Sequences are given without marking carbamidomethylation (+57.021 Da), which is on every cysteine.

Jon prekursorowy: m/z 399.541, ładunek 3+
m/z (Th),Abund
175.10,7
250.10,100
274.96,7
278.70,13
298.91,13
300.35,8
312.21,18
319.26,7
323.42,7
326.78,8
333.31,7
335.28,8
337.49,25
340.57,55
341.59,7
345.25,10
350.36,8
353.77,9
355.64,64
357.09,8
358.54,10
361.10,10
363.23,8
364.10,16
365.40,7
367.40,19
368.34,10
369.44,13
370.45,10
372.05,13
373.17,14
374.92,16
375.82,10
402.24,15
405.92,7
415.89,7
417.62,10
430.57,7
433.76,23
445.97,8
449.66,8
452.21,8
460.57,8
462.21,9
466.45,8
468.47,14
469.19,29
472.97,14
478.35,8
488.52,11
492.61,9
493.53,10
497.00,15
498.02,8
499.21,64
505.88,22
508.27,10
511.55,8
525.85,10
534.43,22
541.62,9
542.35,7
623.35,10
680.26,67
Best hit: EGGSRPGGPGGIR
Probability correct: 0.99
Runners-up: none found
Elemental formula: C48H81N19O17
Calculated mass: 1195.6058 Da
Backbone bonds with an ion: 9 of 12
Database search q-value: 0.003
Neutral mass: 1195.601 Da
Order not fixed by the main ion series: G3-S4, P6-G7, G11-I12
What each peak is: 175.10: y1; 345.25: y3; 402.24: y4; 499.21: y5; 250.10: y5^2; 278.70: y6^2; 355.64: y8^2; 433.76: y9^2; 505.88: y11^2; 534.43: y12^2; 340.57: b8-18^2

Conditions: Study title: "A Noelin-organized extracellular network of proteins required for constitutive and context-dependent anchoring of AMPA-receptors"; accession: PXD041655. The study covers Mus musculus and Rattus norvegicus. Sample conditions: method: Orbitrap Elite, nanoLC-MS/MS, CID top-10, positive; genotype: wild type; treatment: affinity purification with anti-GluA1-4 antibody mix. Proteins were digested with trypsin. Fragmentation: CID. Fragment m/z values are accurate only to about 0.5.